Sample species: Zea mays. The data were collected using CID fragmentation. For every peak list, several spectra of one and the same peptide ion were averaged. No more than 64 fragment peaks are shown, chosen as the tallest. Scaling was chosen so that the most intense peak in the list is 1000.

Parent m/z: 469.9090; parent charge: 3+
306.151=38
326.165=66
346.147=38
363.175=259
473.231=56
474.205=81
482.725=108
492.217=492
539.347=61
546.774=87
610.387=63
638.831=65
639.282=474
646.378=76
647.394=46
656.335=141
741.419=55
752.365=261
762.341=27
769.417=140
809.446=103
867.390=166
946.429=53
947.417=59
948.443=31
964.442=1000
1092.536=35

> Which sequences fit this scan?
MALKPDLFEGMR - 99%

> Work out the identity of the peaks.
363.175 → y3
492.217 → y4
639.282 → y5
752.365 → y6
867.390 → y7
964.442 → y8
482.725 → y8^2+
1092.536 → y9
546.774 → y9^2+
638.831 → y11^2+
656.335 → b6
769.417 → b7
346.147 → y3-NH3
474.205 → y4-H2O
946.429 → y8-H2O
947.417 → y8-NH3
741.419 → a7
326.165 → internal-PDL
473.231 → internal-PDLF

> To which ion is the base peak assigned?
At m/z 964.442 the ion is y8, which denotes the last 8 residues (PDLFEGMR), charge 1+.

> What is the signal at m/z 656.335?
At m/z 656.335: b6, corresponding to the first 6 residues (MALKPD), charge 1+.

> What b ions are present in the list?
b6 and b7.